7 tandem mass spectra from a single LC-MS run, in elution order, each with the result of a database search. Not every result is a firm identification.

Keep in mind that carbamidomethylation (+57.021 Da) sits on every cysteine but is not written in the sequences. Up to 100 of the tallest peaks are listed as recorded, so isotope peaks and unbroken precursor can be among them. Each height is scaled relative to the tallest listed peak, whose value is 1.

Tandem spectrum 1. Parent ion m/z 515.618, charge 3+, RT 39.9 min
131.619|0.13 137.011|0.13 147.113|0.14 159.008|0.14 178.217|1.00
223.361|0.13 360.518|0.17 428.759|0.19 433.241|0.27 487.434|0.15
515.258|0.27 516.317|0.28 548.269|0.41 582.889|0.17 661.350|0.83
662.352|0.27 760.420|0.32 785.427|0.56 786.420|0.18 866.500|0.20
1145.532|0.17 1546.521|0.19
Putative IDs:
* RLK[GG]DSAVLDQSAK - 0.90
Protein's organism: Homo sapiens
Interpreted peaks: y1 at 147.113 | y4 at 433.241 | y5 at 548.269 | y6 at 661.350 | y7 at 760.420 | b6 at 785.427 | y6+i at 662.352

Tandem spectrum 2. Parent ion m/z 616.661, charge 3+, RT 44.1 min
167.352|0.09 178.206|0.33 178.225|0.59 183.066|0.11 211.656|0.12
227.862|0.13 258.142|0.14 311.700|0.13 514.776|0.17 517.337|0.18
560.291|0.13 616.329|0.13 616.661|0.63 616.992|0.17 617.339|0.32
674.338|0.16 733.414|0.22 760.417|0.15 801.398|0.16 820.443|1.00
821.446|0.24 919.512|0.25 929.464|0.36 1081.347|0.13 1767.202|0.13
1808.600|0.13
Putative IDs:
* SK[GG]DKLDQVSSEIKEK - 0.55
* SKDK[GG]LDQVSSEIKEK - 0.35
Too few site-determining ions to place the modification firmly.
Protein's organism: Homo sapiens
Interpreted peaks for the first candidate: y4 at 517.337 | y6 at 733.414 | y7 at 820.443 | y8 at 919.512 | b6 at 801.398 | b7 at 929.464 | b8²⁺ at 514.776 | y2-H2O at 258.142 | parent³⁺ at 616.661 | parent³⁺+i at 616.992 | y7+i at 821.446

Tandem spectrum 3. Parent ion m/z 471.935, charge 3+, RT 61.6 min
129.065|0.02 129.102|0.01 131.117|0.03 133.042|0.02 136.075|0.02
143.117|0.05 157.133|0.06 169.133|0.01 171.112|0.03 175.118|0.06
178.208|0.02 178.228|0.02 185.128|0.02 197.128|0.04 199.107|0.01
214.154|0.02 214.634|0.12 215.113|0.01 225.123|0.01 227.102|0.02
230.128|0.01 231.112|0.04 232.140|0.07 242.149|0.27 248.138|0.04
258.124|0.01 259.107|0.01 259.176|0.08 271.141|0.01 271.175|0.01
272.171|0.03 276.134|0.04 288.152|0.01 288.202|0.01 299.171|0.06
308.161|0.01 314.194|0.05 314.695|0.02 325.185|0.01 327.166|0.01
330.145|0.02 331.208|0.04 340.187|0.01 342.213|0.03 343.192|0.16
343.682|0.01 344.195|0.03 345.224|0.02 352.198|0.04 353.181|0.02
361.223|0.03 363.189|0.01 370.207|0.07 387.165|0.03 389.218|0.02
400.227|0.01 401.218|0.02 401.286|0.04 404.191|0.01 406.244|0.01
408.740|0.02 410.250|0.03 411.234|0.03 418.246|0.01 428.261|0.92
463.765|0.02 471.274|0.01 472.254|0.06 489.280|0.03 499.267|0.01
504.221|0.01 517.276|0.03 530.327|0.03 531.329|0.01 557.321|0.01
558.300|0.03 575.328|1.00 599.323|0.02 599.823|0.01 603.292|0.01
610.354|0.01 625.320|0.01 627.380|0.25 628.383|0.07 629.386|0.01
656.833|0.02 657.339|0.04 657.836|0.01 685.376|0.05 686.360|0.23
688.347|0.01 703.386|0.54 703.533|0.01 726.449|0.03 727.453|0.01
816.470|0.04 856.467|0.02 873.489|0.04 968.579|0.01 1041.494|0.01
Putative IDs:
* ALCTK[GG]VPELIR - 0.90
Protein's organism: Homo sapiens
Interpreted peaks: y1 at 175.118 | y2 at 288.202 | y3 at 401.286 | y4 at 530.327 | y5 at 627.380 | y5²⁺ at 314.194 | y6 at 726.449 | y7 at 968.579 | b2 at 185.128 | b5 at 688.347 | y2-NH3 at 271.175 | y5-NH3 at 610.354 | a2 at 157.133 | imm. C(cam) at 133.042 | y5²⁺+i at 314.695 | y4+i at 531.329 | y5+i at 628.383 | y5+2i at 629.386 | y6+i at 727.453

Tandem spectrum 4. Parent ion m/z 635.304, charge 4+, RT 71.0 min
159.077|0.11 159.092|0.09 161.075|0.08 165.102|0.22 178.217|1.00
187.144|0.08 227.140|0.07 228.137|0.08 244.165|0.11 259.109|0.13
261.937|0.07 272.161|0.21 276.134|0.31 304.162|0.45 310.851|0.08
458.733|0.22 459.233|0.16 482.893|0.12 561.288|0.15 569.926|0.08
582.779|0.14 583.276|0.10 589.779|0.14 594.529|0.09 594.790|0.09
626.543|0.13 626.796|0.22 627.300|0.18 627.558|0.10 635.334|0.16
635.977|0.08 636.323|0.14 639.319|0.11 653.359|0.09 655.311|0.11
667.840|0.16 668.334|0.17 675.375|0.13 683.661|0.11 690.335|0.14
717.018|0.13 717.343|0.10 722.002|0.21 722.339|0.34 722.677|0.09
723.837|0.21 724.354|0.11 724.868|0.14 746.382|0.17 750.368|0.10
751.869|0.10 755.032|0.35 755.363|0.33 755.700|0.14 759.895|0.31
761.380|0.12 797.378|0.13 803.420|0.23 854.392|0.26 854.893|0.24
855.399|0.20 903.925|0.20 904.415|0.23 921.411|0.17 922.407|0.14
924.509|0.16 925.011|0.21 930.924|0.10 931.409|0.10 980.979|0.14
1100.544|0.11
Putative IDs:
* FQVDK[GG]VNFHMFDVGGQRDER - 0.99
Interpreted peaks: y2 at 304.162 | y8²⁺ at 458.733 | y10²⁺ at 589.779 | y11²⁺ at 655.311 | y12²⁺ at 723.837 | y12³⁺ at 482.893 | y13²⁺ at 797.378 | y14²⁺ at 854.392 | y14³⁺ at 569.926 | y15²⁺ at 903.925 | y16³⁺ at 683.661 | y17³⁺ at 722.002 | y18³⁺ at 755.032 | b2 at 276.134 | b2-NH3 at 259.109 | y8²⁺+i at 459.233 | y17³⁺+i at 722.339 | y17³⁺+2i at 722.677 | y18³⁺+i at 755.363 | y18³⁺+2i at 755.700 | y14²⁺+i at 854.893 | y14²⁺+2i at 855.399

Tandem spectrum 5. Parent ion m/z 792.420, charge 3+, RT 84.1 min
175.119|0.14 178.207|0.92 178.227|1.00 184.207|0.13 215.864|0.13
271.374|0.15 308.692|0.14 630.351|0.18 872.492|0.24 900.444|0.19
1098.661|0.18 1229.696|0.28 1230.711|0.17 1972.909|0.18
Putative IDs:
* EICTIQSSGGIMLLK[GG]DQVLR - 0.90
Protein's organism: Homo sapiens
Interpreted peaks: y1 at 175.119 | y5 at 630.351 | y6 at 872.492 | y8 at 1098.661 | y9 at 1229.696

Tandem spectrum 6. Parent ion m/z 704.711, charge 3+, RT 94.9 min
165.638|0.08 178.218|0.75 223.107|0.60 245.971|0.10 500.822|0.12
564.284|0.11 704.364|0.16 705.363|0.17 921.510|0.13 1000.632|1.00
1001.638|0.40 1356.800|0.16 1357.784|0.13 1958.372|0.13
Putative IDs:
* SYSSSLMDQIPIK[GG]FLIR - 0.60
Interpreted peaks: y7 at 1000.632 | y7²⁺ at 500.822 | y10 at 1356.800 | a2 at 223.107 | y7+i at 1001.638

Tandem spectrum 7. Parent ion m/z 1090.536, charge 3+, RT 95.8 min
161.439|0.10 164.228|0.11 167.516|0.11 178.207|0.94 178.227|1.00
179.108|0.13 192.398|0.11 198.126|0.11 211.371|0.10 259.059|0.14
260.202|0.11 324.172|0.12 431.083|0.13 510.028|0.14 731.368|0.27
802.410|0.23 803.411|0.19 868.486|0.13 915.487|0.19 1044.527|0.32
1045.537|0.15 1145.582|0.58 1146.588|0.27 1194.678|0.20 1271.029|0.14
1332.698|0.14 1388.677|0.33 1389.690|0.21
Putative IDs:
* GLEQLK[GG]AQLVAGDDEEAGWTELAEQEVAR - 0.90
Protein's organism: Homo sapiens
Interpreted peaks: y6 at 731.368 | y7 at 802.410 | y8 at 915.487 | y9 at 1044.527 | y10 at 1145.582 | y12 at 1388.677 | b10 at 1194.678 | y7+i at 803.411 | y9+i at 1045.537 | y10+i at 1146.588 | y12+i at 1389.690

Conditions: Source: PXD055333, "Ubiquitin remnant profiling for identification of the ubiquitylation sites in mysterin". The material is from Homo sapiens. The study maps ubiquitylation sites in the ubiquitin ligase mysterin by ubiquitin remnant (K-ε-GG) profiling. HEK293T cells transiently expressed FLAG-tagged wild-type mysterin or its RING finger, RZ finger, ATPase, or combined mutants, or an empty mock control, each in duplicate. Sample conditions: strain: HEK293T; material: cells; genotype: mysterin RZ finger mutant (H4509A) overexpression; extract: K-ε-GG ubiquitin remnant peptide enrichment. Protease for the digest: trypsin. The measurements used Orbitrap Fusion Lumos as the mass spectrometer and HCD for fragmentation.